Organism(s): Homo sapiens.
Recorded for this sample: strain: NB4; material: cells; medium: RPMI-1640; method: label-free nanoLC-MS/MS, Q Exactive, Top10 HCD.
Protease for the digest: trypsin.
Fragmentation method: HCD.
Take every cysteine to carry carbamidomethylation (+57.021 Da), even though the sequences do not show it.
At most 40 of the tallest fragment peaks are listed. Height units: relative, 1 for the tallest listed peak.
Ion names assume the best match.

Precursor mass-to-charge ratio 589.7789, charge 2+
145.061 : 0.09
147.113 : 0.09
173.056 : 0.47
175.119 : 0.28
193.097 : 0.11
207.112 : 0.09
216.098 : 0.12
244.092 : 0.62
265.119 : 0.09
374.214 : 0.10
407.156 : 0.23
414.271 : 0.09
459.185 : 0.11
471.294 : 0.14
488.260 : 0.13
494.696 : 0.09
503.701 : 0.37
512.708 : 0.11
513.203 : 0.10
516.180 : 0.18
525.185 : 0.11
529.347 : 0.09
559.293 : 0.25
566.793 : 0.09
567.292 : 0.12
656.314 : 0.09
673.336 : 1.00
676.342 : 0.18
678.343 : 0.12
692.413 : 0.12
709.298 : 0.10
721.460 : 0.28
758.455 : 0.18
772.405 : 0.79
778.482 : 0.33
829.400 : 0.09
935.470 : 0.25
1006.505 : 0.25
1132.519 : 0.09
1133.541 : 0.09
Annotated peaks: 175.119 y1 | 374.214 y3 | 488.260 y4 | 559.293 y5 | 673.336 y6 | 772.405 y7 | 935.470 y8 | 1006.505 y9 | 173.056 b1 | 244.092 b2 | 407.156 b3 | 656.314 y6-NH3 | 145.061 a1 | 216.098 a2
What it could be:
1) [Carbamyl]-EAYVNANQAR [99%]
Calculated monoisotopic mass: 1177.5476 Da
Intensity explained: 57%
Bonds covered: 8 of 9
Protein match: Mini-chromosome maintenance complex-binding protein (MCMBP, Q9BTE3)
Position in protein: 143-152
Observed mass: 1177.543 Da
Stretches of unproven order: Q8-A9